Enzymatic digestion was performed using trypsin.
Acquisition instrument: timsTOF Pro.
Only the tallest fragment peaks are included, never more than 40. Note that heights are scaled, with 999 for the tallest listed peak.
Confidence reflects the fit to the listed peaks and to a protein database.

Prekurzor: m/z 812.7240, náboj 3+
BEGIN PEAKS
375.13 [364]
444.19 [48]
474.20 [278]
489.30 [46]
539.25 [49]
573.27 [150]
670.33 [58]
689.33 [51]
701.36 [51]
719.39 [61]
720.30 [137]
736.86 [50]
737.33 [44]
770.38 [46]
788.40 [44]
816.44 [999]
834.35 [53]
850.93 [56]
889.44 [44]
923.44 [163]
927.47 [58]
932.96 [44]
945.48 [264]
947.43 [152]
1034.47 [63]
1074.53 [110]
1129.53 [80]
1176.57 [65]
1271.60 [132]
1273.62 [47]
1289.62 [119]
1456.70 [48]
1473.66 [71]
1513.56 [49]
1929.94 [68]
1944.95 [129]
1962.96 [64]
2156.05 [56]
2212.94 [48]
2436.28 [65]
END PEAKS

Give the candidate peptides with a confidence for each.
DMQVVM(ox)GGLSLNTEEPTEQTIK
Assignment confidence: near certain
Could also be: none found

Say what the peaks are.
y4 489.30
y6 719.39
y7 816.44
y8 945.48
y9 1074.53
y11 1289.62
y18 1962.96
b3 375.13
b4 474.20
b5 573.27
b6 720.30
b8 834.35
b9 947.43
b10 1034.47
y8-18 927.47
y11-18 1271.60
y13-17^2+ 736.86
y17-18^2+ 923.44
y18-18 1944.95
b11-18 1129.53
b14-18 1473.66

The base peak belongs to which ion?
The ion y7 accounts for m/z 816.44: the last 7 residues (PTEQTIK), charge 1+.

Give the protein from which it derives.
trypsin (habp2, A0A8D0D7H9, Sander lucioperca), residues 439 to 460.

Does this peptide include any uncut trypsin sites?
None present.